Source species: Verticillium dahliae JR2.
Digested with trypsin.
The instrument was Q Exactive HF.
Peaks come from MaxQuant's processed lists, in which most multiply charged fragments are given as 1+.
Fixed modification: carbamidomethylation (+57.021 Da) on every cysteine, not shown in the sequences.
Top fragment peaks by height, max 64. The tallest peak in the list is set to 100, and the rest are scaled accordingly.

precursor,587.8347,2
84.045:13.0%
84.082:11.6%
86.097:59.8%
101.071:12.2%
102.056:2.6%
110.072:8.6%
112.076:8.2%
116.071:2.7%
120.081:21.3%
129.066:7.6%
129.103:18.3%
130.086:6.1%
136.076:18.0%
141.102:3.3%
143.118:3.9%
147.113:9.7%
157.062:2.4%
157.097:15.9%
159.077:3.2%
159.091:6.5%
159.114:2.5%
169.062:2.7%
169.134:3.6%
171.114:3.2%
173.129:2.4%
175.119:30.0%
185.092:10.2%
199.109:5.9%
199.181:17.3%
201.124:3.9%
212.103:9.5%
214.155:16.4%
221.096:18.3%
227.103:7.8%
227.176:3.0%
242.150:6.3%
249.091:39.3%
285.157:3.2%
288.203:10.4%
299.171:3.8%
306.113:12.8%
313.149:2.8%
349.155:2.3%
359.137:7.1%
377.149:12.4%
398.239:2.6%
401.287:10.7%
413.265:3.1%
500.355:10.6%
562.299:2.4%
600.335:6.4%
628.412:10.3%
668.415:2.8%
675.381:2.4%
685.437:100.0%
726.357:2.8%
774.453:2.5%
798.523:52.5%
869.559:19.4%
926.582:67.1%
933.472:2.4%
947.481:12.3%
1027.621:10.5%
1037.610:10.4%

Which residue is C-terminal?
R, that is, arginine.

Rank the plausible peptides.
M(+15.99)TGALGQVLIR
Match probability: 99%
Other possibilities: nothing close

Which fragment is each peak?
- 175.119: y1
- 288.203: y2
- 401.287: y3
- 500.355: y4
- 628.412: y5
- 685.437: y6
- 798.523: y7
- 869.559: y8
- 926.582: y9
- 1027.621: y10
- 249.091: b2
- 306.113: b3
- 377.149: b4
- 668.415: y6-NH3
- 185.092: b2-CH4SO
- 313.149: b4-CH4SO
- 359.137: b4-H2O
- 221.096: a2
- 349.155: a4
- 129.066: internal GA
- 143.118: internal LG-CO
- 159.077: internal TG
- 171.114: internal LG
- 199.181: internal LI-CO
- 227.176: internal LI
- 242.150: internal GAL
- 285.157: internal GQV
- 299.171: internal LGQ
- 398.239: internal LGQV
- 84.045: Q-NH3 immonium
- 86.097: L/I immonium
- 101.071: Q immonium

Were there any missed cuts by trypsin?
None were missed.

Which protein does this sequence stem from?
Sm protein F (BJF96_g7976, A0AA44WCU7), residues 57 to 67; number of other genes with the same peptide: 1.

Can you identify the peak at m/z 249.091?
Identity of m/z 249.091: b2 - the first 2 residues (MT), charge 1+.

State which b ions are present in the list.
b2, b3 and b4.